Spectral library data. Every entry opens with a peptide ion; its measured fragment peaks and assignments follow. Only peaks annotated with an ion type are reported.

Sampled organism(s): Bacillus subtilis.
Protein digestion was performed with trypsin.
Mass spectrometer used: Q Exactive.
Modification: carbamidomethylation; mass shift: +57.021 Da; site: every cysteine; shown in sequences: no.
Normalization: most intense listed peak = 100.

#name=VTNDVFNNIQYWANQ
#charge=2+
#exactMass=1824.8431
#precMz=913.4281
101.0705|7 <imm. Q>
120.0810|20 <imm. F>
130.0492|20 <y1-17>
136.0751|35 <imm. Y>
147.0756|97 <y1>
159.0908|72 <imm. W>
201.1234|16 <b2>
216.0962|6 <internal-TN>
242.1479|14 <internal-IQ>
244.0933|52 <y2-17>
258.1240|13 <internal-WA>
261.1197|100 <y2>
315.1267|19 <y3-17>
329.1462|7 <internal-NDV>
331.1263|20 <internal-TND>
332.1576|39 <y3>
372.1653|13 <internal-WAN>
430.1933|42 <b4>
501.2114|14 <y4-17>
518.2421|20 <y4>
529.2543|13 <b5>
664.2759|5 <y5-17>
676.3251|5 <b6>
681.3076|7 <y5>
887.3776|12 <b8-17>
904.4189|13 <b8>
1000.4584|15 <b9-17>
1017.4820|17 <b9>
1128.5181|5 <b10-17>
1291.5978|16 <b11-17>
$$$$
Estimated confidence: 99%

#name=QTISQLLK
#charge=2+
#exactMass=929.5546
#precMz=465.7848
101.0707|38 <a1>
129.1019|45 <y1-18>
130.0859|35 <y1-17>
147.1114|67 <y1>
173.1284|47 <internal-IS-28>
187.1434|6 <internal-TI-28>
201.1232|28 <internal-IS>
212.1018|20 <b2-18>
213.0874|12 <b2-17>
215.1380|6 <internal-TI>
216.0961|14 <internal-SQ>
260.1974|32 <y2>
325.1831|16 <b3-18>
329.1816|29 <internal-ISQ>
373.2782|20 <y3>
442.2643|7 <internal-ISQL>
456.7826|79 <prec-18^2>
501.3389|6 <y4>
540.2799|28 <b5-18>
571.3384|6 <y5-17>
588.3698|100 <y5>
653.3553|33 <b6-18>
701.4444|41 <y6>
766.4350|7 <b7-18>
802.4996|13 <y7>
$$$$
Estimated confidence: 99%

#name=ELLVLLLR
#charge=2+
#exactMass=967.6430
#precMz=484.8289
102.0550|3 <a1>
175.1181|22 <y1>
185.1655|16 <internal-LV-28>
199.1787|3 <internal-LL-28>
213.1583|11 <internal-LV>
215.1383|73 <a2>
225.1230|4 <b2-18>
227.1747|5 <internal-LL>
243.1342|39 <b2>
271.1751|4 <y2-17>
288.2030|11 <y2>
326.2427|4 <internal-LLV>
338.2061|22 <b3-18>
356.2157|11 <b3>
401.2831|27 <y3>
437.2783|6 <b4-18>
514.3657|100 <y4>
613.4441|65 <y5>
726.5251|73 <y6>
$$$$
Estimated confidence: 99%